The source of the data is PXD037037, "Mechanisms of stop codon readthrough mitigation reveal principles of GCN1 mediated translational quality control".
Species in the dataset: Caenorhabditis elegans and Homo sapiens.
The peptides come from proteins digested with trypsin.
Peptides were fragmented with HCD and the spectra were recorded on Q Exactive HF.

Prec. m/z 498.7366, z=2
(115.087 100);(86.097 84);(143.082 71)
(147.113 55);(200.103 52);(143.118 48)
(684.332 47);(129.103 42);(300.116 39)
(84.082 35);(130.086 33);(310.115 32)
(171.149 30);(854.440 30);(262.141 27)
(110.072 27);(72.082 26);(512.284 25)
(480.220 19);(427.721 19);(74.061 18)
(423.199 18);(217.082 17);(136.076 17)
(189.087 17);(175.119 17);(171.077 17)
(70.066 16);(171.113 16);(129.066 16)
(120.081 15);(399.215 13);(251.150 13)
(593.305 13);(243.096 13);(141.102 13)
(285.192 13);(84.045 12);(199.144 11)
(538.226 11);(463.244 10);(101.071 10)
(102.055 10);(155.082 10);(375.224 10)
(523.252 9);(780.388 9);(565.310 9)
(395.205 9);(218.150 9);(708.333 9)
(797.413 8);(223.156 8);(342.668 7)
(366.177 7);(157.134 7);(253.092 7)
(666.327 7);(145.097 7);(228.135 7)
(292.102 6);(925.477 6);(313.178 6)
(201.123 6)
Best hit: TDSGINFDK
Match confidence: secure
Lower-ranked matches: none close
Bonds covered: 4 of 8; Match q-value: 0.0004; From protein: RNA helicase (vbh-1, Q65XX1); Residues: 113-121; Precursor neutral mass: 995.459 Da; Order not shown by the fragments: T1-D2, S3-I5, N6-F7
Annotation:
mz,ion
74.061,a1
84.082,Imm-K-NH3
86.097,Imm-L/I
120.081,Imm-F
129.103,y1-H2O
130.086,y1-NH3
147.113,y1
189.087,a2
217.082,b2
262.141,y2
523.252,y4
780.388,y7